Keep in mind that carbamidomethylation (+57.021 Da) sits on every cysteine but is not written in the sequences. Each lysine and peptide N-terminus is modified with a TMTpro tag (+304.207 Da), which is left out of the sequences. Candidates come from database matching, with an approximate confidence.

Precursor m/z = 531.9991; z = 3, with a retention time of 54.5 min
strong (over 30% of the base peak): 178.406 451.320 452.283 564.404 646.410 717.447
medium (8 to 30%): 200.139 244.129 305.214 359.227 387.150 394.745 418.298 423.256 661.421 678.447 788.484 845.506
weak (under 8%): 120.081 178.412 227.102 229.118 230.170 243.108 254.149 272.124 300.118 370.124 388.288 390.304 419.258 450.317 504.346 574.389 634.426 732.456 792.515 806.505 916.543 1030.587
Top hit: ILDAAGANLK
Certainty: 99%
Formula: C59[13C]14H126N14[15N]4O20
Explained intensity: 66%
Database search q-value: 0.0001
From protein: Glyoxylate reductase/hydroxypyruvate reductase (GRHPR, Q9UBQ7)
Residues: 67-76
Species: Homo sapiens
Measured neutral mass: 1592.975 Da
Order not fixed by the main ion series: L2-D3
Peaks accounted for: 451.320: y1, 646.410: b3, 717.447: b4, 564.404: y2, 845.506: b6, 418.298: b1, 788.484: b5, 661.421: y3-NH3, 678.447: y3, 305.214: intact tag, 916.543: b7, 1030.587: b8, 243.108: int. GAN, 806.505: y5, 732.456: y4-NH3, 229.118: int. LD, 390.304: a1

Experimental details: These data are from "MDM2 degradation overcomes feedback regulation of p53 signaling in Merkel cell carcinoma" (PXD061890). Organism of origin: Homo sapiens. Protease for the digest: trypsin. The fragmentation method was HCD, and the measurements were made on Orbitrap Fusion Lumos.